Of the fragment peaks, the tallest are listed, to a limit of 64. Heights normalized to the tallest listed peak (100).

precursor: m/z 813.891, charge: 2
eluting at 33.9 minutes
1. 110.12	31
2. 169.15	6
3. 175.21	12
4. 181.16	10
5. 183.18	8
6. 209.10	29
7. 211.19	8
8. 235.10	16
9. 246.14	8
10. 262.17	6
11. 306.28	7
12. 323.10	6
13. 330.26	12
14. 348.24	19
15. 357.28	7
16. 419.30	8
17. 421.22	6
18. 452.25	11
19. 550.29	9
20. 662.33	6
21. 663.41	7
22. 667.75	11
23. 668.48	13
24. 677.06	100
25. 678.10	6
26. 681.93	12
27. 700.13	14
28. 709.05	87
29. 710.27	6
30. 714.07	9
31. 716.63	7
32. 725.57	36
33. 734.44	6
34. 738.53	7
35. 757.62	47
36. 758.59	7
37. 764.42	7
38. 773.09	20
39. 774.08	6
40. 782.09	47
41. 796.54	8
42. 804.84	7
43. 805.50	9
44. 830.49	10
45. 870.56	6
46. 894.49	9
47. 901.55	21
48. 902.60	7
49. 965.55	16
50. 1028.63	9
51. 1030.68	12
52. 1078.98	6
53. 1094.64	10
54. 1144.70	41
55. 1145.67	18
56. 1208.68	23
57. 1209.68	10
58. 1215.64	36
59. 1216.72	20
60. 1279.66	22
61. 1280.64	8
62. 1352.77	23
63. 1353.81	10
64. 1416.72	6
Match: LPHANEAC(cam)ALEVM(ox)R
Confidence: firm
Close rivals: none
PTMs: carbamidomethylation on C8 and oxidation on M13 | Elemental formula: C67H111N21O22S2 | Monoisotopic mass: 1625.7654 Da | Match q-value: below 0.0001 | Protein match: Myosin H (TGME49_243250, A0A125YQD4) | Position in protein: 91-104 | Organism: Toxoplasma gondii | Residues whose order the peaks leave open: V12-M13
Assignments: imm. H = 110.12; y(1) = 175.21; a(2) = 183.18; b(2) = 211.19; b(3)-18 = 330.26; b(3) = 348.24; b(4) = 419.30; y(3) = 421.22; y(4) = 550.29; b(6) = 662.33; y(5) = 663.41; y(12)-18(2+) = 700.13; y(12)(2+) = 709.05; y(6) = 734.44; y(13)(2+) = 757.62; y(7) = 894.49; y(8) = 965.55; y(9) = 1094.64; y(10) = 1208.68; y(10) 13C = 1209.68; y(11) = 1279.66; y(11) 13C = 1280.64; y(12) = 1416.72

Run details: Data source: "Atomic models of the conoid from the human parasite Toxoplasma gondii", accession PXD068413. Sample origin: Toxoplasma gondii. The sample was digested using trypsin. Acquired on Orbitrap Eclipse. Fragment tolerance: 0.5 m/z.